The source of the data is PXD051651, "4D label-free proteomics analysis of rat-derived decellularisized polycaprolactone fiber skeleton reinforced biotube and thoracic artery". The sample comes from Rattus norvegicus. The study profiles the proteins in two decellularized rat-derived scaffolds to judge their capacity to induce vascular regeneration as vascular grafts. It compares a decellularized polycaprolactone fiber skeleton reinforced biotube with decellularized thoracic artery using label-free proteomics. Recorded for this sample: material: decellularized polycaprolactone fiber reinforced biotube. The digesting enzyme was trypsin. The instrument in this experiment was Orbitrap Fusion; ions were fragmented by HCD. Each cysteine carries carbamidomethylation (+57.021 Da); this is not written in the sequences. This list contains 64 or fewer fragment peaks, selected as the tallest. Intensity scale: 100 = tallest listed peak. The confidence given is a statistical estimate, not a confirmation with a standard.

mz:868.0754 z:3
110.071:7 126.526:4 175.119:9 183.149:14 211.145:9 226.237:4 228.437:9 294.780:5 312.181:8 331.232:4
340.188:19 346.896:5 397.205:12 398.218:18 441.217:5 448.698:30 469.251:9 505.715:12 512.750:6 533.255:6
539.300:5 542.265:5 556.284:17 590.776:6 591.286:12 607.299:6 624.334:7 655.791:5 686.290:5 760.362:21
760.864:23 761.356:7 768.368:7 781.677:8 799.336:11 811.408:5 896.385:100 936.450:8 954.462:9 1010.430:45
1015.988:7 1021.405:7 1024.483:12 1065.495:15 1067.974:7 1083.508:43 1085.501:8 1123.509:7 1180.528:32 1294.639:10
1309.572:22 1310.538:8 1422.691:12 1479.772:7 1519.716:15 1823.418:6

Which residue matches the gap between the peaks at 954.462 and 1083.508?
That is a gap of 129.046, so it matches glutamate (E) (residue mass 129.043).

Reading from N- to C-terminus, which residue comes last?
R, arginine.

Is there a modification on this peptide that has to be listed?
Negative.

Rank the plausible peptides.
1. FLHASPDVSEPIEGLNPNEDEHR, firm, 99%

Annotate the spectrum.
mz,ion
175.119,y1 +R
312.181,y2 +H
441.217,y3 +E
799.336,y6 +NED
896.385,y7 +P
448.698,y7^2+
1010.430,y8 +N
505.715,y8^2+
1123.509,y9 +L
1180.528,y10 +G
1309.572,y11 +E
1519.716,y13 +PI
760.362,y13^2+
398.218,b3 +FLH
469.251,b4 +A
556.284,b5 +S
768.368,b7 +PD
954.462,b9 +VS
1083.508,b10 +E
542.265,b10^2+
590.776,b11^2+ +P
1422.691,b13 +IE
936.450,b9-18
1065.495,b10-18
533.255,b10-18^2+
183.149,int PI-28
211.145,int PI
340.188,int EPI
397.205,int PIEG
624.334,int PIEGLN
110.071,immonium H
760.864,y13^2+ isotope

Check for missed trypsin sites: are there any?
It has none.

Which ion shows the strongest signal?
Identity of m/z 896.385: y7 - the last 7 residues (PNEDEHR), charge 1+.